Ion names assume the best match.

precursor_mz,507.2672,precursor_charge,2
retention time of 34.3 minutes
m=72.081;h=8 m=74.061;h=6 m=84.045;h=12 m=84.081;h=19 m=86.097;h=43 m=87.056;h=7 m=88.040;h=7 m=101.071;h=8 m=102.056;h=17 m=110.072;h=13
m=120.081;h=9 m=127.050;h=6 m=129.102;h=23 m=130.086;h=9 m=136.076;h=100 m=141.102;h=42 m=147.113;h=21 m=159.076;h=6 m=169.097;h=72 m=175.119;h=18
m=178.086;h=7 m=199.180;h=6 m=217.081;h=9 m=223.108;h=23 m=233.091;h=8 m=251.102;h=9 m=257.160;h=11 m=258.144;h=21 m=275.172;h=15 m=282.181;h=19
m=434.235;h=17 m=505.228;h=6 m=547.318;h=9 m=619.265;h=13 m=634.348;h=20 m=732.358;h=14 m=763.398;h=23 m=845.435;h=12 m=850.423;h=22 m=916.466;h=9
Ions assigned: y1 = 147.113 | y2 = 275.172 | y4 = 505.228 | y5 = 619.265 | y6 = 732.358 | y7 = 845.435 | y8 = 916.466 | b2 = 169.097 | b3 = 282.181 | y1-H2O = 129.102 | y1-NH3 = 130.086 | y2-H2O = 257.160 | y2-NH3 = 258.144 | a2 = 141.102 | imm(Q-NH3) = 84.045 | imm(K-NH3) = 84.081 | imm(L/I) = 86.097 | imm(N) = 87.056 | imm(D) = 88.040 | imm(Q) = 101.071
Suggested sequence: PAIINDDQK, probability 0.90
Modified residues: none; Chemical formula: C43H72N12O16; Theoretical neutral mass: 1012.5189 Da
Likely co-fragmented peptide: YSESLSTAR, charge 2, m/z 507.25; its peaks: y1 = 175.119 | b2 = 251.102 | y4 = 434.235 | y5 = 547.318 | y6 = 634.348 | y7 = 763.398 | y8 = 850.423

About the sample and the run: The study covers Caenorhabditis elegans and Homo sapiens. Digest: trypsin. MS instrument: Q Exactive HF | fragmentation: HCD.